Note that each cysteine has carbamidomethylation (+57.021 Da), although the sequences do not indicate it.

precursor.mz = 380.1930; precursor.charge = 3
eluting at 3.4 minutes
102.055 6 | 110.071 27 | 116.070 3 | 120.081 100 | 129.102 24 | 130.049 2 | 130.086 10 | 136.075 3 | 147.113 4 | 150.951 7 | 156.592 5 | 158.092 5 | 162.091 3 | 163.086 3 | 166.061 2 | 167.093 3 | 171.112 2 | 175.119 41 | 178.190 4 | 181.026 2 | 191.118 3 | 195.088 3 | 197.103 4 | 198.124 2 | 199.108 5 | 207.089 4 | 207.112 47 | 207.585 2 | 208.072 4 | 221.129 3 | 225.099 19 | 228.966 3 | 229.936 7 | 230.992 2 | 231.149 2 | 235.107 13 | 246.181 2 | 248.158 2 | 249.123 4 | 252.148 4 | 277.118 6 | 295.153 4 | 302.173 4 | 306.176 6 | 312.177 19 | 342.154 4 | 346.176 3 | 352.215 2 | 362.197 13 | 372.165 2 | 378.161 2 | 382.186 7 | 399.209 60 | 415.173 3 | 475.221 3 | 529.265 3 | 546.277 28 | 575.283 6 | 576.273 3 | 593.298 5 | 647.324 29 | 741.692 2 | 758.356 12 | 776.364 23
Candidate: KSFETFSHR [0.99]
Mods: none
Chemical formula: C51H75N15O15
Precursor error: +0.4 ppm
Share of listed intensity explained: 77%
Bonds covered: 6 of 8
Neutral mass: 1137.557 Da
Residues the ladder does not order: K1-F3
Annotation: 102.055 = immonium E, 110.071 = immonium H, 120.081 = immonium F, 156.592 = y2^2+, 158.092 = y1-NH3, 175.119 = y1, 197.103 = int SH-CO, 198.124 = b2-H2O, 199.108 = b2-NH3, 207.089 = int SH-H2O, 207.112 = int SF-CO, 221.129 = int TF-CO, 225.099 = int SH, 235.107 = int SF, 249.123 = int TF, 277.118 = int FE, 295.153 = y2-NH3, 312.177 = y2, 346.176 = b3-NH3, 372.165 = int FSH, 382.186 = y3-NH3, 399.209 = y3, 475.221 = b4-NH3, 546.277 = y4, 575.283 = b5-H2O, 593.298 = b5, 647.324 = y5, 758.356 = y6-H2O, 776.364 = y6

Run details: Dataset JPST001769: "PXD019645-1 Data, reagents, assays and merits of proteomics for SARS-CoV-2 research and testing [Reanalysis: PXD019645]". Protease: trypsin. Data were collected on Orbitrap Fusion Lumos.